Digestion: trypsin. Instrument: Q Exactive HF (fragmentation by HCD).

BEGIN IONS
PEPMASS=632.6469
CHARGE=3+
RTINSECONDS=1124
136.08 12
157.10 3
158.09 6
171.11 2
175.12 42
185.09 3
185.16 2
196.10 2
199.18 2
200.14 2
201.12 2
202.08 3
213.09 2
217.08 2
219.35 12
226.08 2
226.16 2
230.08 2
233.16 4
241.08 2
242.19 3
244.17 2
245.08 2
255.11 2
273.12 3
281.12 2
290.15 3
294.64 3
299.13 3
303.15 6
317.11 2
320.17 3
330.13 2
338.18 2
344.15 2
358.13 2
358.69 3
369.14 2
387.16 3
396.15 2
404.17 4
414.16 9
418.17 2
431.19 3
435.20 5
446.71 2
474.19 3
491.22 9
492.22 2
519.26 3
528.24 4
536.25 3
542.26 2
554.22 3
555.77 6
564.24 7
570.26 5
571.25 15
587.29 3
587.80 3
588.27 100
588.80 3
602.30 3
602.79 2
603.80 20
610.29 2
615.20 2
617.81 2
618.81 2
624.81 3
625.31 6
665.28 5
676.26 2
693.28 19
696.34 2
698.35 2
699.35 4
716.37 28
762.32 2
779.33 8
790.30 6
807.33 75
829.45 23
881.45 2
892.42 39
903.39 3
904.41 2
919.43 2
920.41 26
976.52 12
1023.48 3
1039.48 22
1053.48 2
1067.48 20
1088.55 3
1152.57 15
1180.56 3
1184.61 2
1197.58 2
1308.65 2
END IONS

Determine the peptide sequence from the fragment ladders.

The precursor at m/z 632.6469 with charge 3+ has a neutral mass of 1894.919 Da.

In the y series, reading runs from the C-terminus and begins at water plus a proton (19.018):
y1 175.12: +156.10 = R
y2 290.15: +115.03 = D
y4 491.22: +201.07 = tentatively N + S, order unknown
y5 588.27: +97.05 = P
y6 716.37: +128.10 = K
y7 829.45: +113.08 = L/I
y8 976.52: +147.07 = F
The whole peptide (MH+) lies 919.41 above the last y ion, matching an unassigned stretch

b series (read from the N-terminus; start 1.007, a proton):
b2 320.17: +319.16 = tentatively R + Y, order unknown
b3 435.20: +115.03 = D
b4 564.24: +129.04 = E
b5 693.28: +129.04 = E
b6 807.33: +114.05 = N
b7 920.41: +113.08 = L/I
b8 1067.48: +147.07 = F
b9 1180.56: +113.08 = L/I
b10 1308.65: +128.09 = K

Putting the steps together: [gap 319.16]DEENLFLKP[gap 201.07]DR. This is not a full sequence. L stands for leucine or isoleucine, which have the same mass.

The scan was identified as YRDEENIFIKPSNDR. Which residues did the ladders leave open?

- YR: calculated 319.164, observed 319.16
- SN: calculated 201.075, observed 201.07
Peptide mass: 1894.917 Da (calculated).

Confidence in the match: 99%
Labelled peaks:
* 136.08 = imm Y
* 157.10 = int PS-CO
* 158.09 = y1-NH3
* 175.12 = y1
* 185.09 = int PS
* 202.08 = int SN
* 217.08 = int DE-CO
* 226.16 = int KP
* 230.08 = int ND
* 242.19 = int IK
* 245.08 = int DE
* 273.12 = y2-NH3
* 281.12 = int PSN-H2O
* 290.15 = y2
* 294.64 = y5++
* 299.13 = int PSN
* 303.15 = b2-NH3
* 317.11 = int SND
* 320.17 = b2
* 358.69 = y6++
* 387.16 = y3-NH3
* 404.17 = b6++
* 414.16 = int PSND
* 418.17 = b3-NH3
* 435.20 = b3
* 474.19 = y4-NH3
* 491.22 = y4
* 536.25 = a4
* 564.24 = b4
* 570.26 = y5-H2O
* 571.25 = y5-NH3
* 588.27 = y5
* 665.28 = a5
* 676.26 = b5-NH3
* 693.28 = b5
* 698.35 = y6-H2O
* 716.37 = y6
* 779.33 = a6
* 790.30 = b6-NH3
* 807.33 = b6
* 829.45 = y7
* 892.42 = a7
* 903.39 = b7-NH3
* 920.41 = b7
* 976.52 = y8
* 1039.48 = a8
* 1067.48 = b8
* 1152.57 = a9
* 1180.56 = b9
* 1308.65 = b10